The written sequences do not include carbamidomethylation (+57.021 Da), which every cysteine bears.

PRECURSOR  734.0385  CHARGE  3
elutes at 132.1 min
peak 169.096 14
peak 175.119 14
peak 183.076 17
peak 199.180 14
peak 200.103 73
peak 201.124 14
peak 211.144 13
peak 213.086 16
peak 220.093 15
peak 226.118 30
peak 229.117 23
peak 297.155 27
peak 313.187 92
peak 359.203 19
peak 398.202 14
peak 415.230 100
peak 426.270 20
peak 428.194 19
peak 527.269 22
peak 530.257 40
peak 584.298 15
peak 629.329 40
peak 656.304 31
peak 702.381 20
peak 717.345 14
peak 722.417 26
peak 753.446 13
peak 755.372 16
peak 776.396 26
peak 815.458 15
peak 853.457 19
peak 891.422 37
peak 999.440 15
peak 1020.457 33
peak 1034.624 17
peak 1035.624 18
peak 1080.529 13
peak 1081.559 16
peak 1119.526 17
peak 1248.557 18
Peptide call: AQLLPQAMVEVEDFVDPNGK
Est. probability: 99%
PTMs: none; Theoretical neutral mass: 2199.0882 Da; Error: +2.5 ppm; Backbone bonds with an ion: 13 of 19; Order not shown by the fragments: A1-Q2, P5-A7, P17-K20
Peak assignments:
* 415.230 = y4
* 530.257 = y5 +D
* 629.329 = y6 +V
* 776.396 = y7 +F
* 891.422 = y8 +D
* 1020.457 = y9 +E
* 1119.526 = y10 +V
* 1248.557 = y11 +E
* 200.103 = b2 +AQ
* 313.187 = b3 +L
* 426.270 = b4 +L
* 722.417 = b7 +PQA
* 853.457 = b8 +M
* 1081.559 = b10 +VE
* 398.202 = y4-NH3
* 183.076 = b2-NH3
* 201.124 = internal VE-CO
* 211.144 = internal LP
* 213.086 = internal DP
* 226.118 = internal PQ
* 229.117 = internal VE
* 297.155 = internal PQA
* 428.194 = internal PQAM
* 656.304 = internal PQAMVE

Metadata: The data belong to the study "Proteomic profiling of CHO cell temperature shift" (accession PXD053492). Sample species: Cricetulus griseus. Sample details: strain: CHO-K1 (monoclonal antibody producing); material: cells; medium: SFM-II; treatment: 37 °C (no shift). Proteins were cut into peptides with trypsin. Note that the data were acquired on Orbitrap Eclipse with HCD fragmentation.